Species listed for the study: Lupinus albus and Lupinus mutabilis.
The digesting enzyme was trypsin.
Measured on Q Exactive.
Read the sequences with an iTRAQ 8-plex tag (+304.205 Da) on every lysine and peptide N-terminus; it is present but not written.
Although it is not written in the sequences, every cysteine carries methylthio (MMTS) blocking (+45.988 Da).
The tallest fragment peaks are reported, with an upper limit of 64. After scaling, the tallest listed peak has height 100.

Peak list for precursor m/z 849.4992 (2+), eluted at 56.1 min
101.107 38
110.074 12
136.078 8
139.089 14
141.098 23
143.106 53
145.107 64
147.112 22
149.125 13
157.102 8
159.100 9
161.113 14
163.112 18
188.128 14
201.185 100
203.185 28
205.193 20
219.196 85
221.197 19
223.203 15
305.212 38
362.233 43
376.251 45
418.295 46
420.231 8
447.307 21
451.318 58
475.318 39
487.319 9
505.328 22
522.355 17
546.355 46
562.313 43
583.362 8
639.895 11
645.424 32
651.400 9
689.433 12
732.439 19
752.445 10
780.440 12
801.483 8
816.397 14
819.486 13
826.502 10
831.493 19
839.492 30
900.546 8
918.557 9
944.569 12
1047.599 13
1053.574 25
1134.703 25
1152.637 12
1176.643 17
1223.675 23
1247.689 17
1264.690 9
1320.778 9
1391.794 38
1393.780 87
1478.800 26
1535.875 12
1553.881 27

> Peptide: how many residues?
Length: 11 residues.

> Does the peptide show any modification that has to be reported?
No modifications to list.

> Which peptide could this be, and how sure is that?
GIAVSSVEEAK (confident)

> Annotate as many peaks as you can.
305.212 tag ion
362.233 b1+
451.318 y1+
475.318 b2+
505.328 y2-NH3+
522.355 y2+
546.355 b3+
645.424 b4+
651.400 y3+
780.440 y4+
801.483 b6-H2O+
819.486 b6+
900.546 b7-H2O+
918.557 b7+
1047.599 b8+
1053.574 y7+
1152.637 y8+
1176.643 b9+
1223.675 y9+
1247.689 b10+

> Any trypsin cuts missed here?
None were missed.

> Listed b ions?
b1, b2, b3, b4, b6, b7, b8, b9 and b10.

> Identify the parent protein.
Succinate--CoA ligase [ADP-forming] subunit beta, mitochondrial (Lalb_Chr02g0152651, A0A6A4R0Z8, Lupinus albus), residues 49 to 59; number of other genes with the same peptide: 3.